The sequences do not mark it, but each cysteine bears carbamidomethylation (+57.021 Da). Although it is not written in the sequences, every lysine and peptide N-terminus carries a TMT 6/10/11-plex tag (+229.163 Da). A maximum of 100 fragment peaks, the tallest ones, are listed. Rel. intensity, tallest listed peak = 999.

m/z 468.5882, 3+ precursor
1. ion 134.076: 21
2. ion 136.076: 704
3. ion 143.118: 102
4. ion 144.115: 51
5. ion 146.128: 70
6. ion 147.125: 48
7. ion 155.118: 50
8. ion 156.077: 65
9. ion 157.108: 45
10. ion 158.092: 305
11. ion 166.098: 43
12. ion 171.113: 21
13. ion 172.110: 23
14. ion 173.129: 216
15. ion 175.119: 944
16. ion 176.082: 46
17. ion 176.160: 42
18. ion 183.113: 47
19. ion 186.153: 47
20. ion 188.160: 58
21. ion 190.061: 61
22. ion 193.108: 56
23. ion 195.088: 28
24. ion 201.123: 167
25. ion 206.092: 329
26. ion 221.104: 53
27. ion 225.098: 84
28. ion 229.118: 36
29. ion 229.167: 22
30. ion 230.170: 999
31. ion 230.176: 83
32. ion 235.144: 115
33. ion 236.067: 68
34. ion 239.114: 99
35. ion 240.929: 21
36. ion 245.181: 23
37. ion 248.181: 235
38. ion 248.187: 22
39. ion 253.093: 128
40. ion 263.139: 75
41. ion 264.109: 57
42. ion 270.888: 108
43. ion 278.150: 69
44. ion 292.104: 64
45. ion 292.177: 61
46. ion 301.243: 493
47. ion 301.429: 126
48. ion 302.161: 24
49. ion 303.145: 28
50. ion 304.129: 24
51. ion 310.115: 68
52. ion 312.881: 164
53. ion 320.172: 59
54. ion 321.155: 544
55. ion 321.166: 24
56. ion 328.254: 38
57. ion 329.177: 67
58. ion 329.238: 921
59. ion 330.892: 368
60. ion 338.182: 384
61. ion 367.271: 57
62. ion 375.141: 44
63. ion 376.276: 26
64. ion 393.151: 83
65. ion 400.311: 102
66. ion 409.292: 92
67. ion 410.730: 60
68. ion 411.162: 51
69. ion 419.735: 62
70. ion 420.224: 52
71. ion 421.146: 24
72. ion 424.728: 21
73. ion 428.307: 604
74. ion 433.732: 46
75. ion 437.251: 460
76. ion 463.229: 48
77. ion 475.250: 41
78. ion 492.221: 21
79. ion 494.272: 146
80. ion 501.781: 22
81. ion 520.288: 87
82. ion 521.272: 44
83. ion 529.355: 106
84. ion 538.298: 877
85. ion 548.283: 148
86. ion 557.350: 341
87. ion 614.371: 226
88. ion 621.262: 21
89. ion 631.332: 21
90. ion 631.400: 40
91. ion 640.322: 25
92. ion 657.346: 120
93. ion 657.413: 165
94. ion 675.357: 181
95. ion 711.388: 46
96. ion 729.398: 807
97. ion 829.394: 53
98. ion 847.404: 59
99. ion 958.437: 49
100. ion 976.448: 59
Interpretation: VVEGN[Deamidated]HTVYR [firm]
Modified residues: deamidation on N5
Precursor error: +1.4 ppm
Matched intensity: 74%
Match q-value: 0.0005
Neutral mass: 1402.743 Da
Order not shown by the fragments: none
Peaks accounted for: imm(Y) (136.076); y1-H2O (157.108); y1-NH3 (158.092); internal-TV-CO (173.129); y1 (175.119); internal-TV-H2O (183.113); internal-TV (201.123); internal-HT-H2O (221.104); internal-N[Deamidated]H-CO (225.098); internal-VE (229.118); whole tag (230.170); internal-VY-CO (235.144); internal-HT (239.114); internal-N[Deamidated]H (253.093); internal-VY (263.139); a1 (301.243); internal-GN[Deamidated]H (310.115); y2-H2O (320.172); y2-NH3 (321.155); y5-H2O 2+ (329.177); b1 (329.238); y2 (338.182); a2 (400.311); internal-GN[Deamidated]HT (411.162); y3-NH3 (420.224); b6-H2O 2+ (424.728); b2 (428.307); b6 2+ (433.732); y3 (437.251); b7-H2O 2+ (475.250); y4-H2O (520.288); y4-NH3 (521.272); a3 (529.355); y4 (538.298); b3 (557.350); b4 (614.371); y5-H2O (657.346); y5 (675.357); b5-H2O (711.388); b5 (729.398); y7-H2O (829.394); y7 (847.404); y8-H2O (958.437); y8 (976.448)

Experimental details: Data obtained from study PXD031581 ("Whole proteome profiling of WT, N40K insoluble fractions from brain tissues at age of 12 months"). The sample analysed here came from Mus musculus. Experimental condition: run type: fraction series; material: hippocampus; time: 12 months of age; extract: RIPA-insoluble fraction (8 M urea, 2% SDS); tmt mix: wild type and N40K transgenic; fraction: 28. The digesting enzyme was trypsin. Run on Q Exactive HF, fragmented with HCD.